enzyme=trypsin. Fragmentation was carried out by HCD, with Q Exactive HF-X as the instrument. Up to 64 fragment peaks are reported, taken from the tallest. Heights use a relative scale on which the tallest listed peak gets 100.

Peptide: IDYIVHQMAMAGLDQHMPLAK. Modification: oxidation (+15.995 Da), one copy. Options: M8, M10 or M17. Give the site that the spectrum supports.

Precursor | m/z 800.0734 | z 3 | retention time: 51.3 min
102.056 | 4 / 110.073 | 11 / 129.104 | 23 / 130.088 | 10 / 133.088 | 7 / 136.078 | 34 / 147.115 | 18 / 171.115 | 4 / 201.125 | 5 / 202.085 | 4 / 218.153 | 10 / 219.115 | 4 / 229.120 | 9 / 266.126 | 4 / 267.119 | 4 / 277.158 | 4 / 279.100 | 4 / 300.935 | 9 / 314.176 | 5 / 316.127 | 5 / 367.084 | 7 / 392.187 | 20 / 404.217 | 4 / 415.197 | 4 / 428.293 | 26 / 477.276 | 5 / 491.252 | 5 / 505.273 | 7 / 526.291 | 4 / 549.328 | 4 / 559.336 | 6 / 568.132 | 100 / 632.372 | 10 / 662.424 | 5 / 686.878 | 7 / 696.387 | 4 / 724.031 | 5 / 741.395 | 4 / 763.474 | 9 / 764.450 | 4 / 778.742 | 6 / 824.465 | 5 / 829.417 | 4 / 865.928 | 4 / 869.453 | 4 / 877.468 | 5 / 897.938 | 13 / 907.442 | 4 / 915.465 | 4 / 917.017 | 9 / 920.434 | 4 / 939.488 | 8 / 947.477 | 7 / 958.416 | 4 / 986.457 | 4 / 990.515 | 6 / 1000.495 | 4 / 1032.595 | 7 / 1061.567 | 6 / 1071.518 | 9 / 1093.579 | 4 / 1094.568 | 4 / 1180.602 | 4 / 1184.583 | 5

The site is M10: IDYIVHQMAM[Oxidation]AGLDQHMPLAK. On the basis of b8 at 1000.495 and b9 at 1071.518, the site that fits is M10, not M8. M10, not M17, is consistent with y5 at 559.336, y7 at 824.465 and y8 at 939.488.

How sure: good
Not ruled out: IDYIVHQM[Oxidation]AMAGLDQHMPLAK (speculative)
Labelled peaks under the best match: {"147.115": "y1 +K", "218.153": "y2 +A", "428.293": "y4 +PL", "559.336": "y5 +M", "696.387": "y6 +H", "824.465": "y7 +Q", "939.488": "y8 +D", "1180.602": "y11 +AGL", "829.417": "y15^2", "897.938": "y16^2 +H", "947.477": "y17^2 +V", "724.031": "y19^3 +YI", "229.120": "b2 +ID", "392.187": "b3 +Y", "505.273": "b4 +I", "741.395": "b6 +VH", "869.453": "b7 +Q", "1000.495": "b8 +M", "1071.518": "b9 +A", "920.434": "b16^2", "129.104": "y1-18", "130.088": "y1-17", "404.217": "y7-17^2", "201.125": "a2", "477.276": "a4", "778.742": "precursor-64^3", "171.115": "GL internal", "266.126": "HQ internal", "277.158": "YI internal", "279.100": "DY internal", "110.073": "immonium H", "136.078": "immonium Y"}